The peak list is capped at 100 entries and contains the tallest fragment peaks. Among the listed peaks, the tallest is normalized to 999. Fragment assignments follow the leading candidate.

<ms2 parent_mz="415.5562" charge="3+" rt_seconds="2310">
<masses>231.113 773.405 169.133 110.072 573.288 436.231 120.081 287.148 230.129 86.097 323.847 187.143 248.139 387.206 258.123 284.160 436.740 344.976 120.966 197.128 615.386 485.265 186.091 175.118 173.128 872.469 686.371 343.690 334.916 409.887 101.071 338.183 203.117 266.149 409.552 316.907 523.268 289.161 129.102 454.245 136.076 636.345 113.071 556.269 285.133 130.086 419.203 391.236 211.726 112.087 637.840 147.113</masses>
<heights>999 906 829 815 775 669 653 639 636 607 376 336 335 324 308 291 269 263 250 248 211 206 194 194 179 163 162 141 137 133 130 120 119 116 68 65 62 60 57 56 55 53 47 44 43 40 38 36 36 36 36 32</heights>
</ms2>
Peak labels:
175.118,y(1)
289.161,y(2)
436.231,y(3)
573.288,y(4)
287.148,y(4)++
686.371,y(5)
343.690,y(5)++
773.405,y(6)
387.206,y(6)++
872.469,y(7)
436.740,y(7)++
485.265,y(8)++
323.847,y(8)+++
419.203,y(3)-NH3
258.123,b(2)-H2O
454.245,b(4)-H2O
101.071,a(1)
248.139,a(2)
409.552,precursor-H2O+++
169.133,internal PV-CO
197.128,internal PV
266.149,internal PVS-H2O
284.160,internal PVS
285.133,internal HF
338.183,internal SIH
86.097,imm L/I
110.072,imm H
112.087,imm R-NH3
120.081,imm F
Candidate peptides:
  QFPVSIHFNR (0.99)
Calculated mass: 1243.6462 Da
Mass error: +0.5 ppm
Share of listed intensity explained: 70%
Cleavages seen: 8 of 9
Protein: Probable ATP-dependent RNA helicase DHR1 (ECM16, Q04217)
Stretches of unproven order: Q1-F2

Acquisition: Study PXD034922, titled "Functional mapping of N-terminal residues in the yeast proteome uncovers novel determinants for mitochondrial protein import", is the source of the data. Derived from Saccharomyces cerevisiae. Conditions of this sample: strain: BY4741; material: cells; genotype: ARD1-protein A tagged; treatment: bait Ard1p (NatA); extract: IgG affinity purification of translating ribosomes (sel-TRAP). The digest was prepared with trypsin. Fragmentation by HCD; spectra measured on Q Exactive.